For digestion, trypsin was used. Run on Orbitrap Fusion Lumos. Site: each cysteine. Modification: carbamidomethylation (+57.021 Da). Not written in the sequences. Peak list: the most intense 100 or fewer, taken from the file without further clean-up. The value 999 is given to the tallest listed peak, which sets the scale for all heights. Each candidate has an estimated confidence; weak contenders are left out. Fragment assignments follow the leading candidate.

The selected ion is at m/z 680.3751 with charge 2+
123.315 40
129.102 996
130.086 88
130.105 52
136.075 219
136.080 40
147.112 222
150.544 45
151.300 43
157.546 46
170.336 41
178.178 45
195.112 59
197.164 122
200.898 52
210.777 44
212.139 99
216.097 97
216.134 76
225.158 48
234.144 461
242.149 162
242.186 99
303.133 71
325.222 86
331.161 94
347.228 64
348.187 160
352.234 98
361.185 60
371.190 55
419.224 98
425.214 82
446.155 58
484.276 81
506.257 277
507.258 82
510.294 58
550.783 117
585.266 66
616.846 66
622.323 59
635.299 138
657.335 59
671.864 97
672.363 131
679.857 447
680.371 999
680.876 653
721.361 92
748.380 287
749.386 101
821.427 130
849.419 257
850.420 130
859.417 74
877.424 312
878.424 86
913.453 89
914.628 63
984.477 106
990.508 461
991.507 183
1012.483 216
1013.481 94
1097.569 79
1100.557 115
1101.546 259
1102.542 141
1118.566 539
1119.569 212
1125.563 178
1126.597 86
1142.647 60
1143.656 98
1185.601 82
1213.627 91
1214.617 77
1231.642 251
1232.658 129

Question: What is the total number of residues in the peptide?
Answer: The peptide is 12 residues long.

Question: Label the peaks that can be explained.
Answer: 129.10 is y1-H2O | 130.09 is y1-NH3 | 130.11 is y1-H2O M+1 | 147.11 is y1 | 216.13 is y2-H2O | 225.16 is b2-NH3 | 234.14 is y2 | 242.15 is internal IQ | 242.19 is b2 | 331.16 is y3-NH3 | 348.19 is y3 | 352.23 is b3-H2O | 371.19 is internal QLE | 419.22 is y4 | 484.28 is internal IQLE | 506.26 is y5 | 507.26 is y5 M+1 | 550.78 is y10-H2O^2 | 635.30 is y6 | 671.86 is prec-NH3^2 | 672.36 is prec-NH3^2 M+1 | 748.38 is y7 | 749.39 is y7 M+1 | 859.42 is y8-H2O | 877.42 is y8 | 878.42 is y8 M+1 | 990.51 is y9 | 991.51 is y9 M+1 | 1100.56 is y10-H2O | 1101.55 is y10-NH3 | 1102.54 is y10-NH3 M+1 | 1118.57 is y10 | 1119.57 is y10 M+1 | 1126.60 is b10 | 1231.64 is y11

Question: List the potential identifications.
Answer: KIQLELESANSK 0.99

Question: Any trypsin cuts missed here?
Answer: Number missed: 1, directly after K1.

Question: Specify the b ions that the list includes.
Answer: b2 and b10.

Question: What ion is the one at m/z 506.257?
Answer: The peak at m/z 506.257 comes from y5, that is, the last 5 residues (SANSK), charge 1+.